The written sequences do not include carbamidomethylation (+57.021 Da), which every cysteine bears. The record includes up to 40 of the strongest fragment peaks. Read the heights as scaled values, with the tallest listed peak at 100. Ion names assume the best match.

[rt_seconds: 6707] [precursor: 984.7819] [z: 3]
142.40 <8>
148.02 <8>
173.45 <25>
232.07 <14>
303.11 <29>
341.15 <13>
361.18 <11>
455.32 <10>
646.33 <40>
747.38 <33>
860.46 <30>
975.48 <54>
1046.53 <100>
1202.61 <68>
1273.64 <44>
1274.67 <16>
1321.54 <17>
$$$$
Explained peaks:
| m/z | ion |
|---|---|
| 361.18 | y3 |
| 646.33 | y5 |
| 747.38 | y6 |
| 860.46 | y7 |
| 975.48 | y8 |
| 1046.53 | y9 |
| 1202.61 | y11 |
| 1273.64 | y12 |
| 232.07 | b2 |
| 303.11 | b3 |
| 1321.54 | b13 |
| 341.15 | internal PNE |
Rank 1: CAAPNEGFCSAGVQTEAGVADLTWVGER
Assignment confidence: 0.90
Competing matches: none found
Modifications: only the fixed ones; Formula: C124H190N36O44S2; Monoisotopic mass: 2951.3178 Da; Precursor error: +2.1 ppm; Bonds covered: 11 of 27; Order not shown by the fragments: C1-A2, P4-V13, Q14-E16, G18-V19, W24-V25, G26-R28

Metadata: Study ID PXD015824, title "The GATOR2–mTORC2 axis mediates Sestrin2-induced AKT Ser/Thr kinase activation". Biological source: Homo sapiens. Conditions of this sample: strain: HepG2; material: cell lysate; extract: anti-Flag pull-down; time: 24 h after adenovirus. The protein sample was treated with trypsin for digestion. Fragmentation: HCD; instrument: Orbitrap Fusion.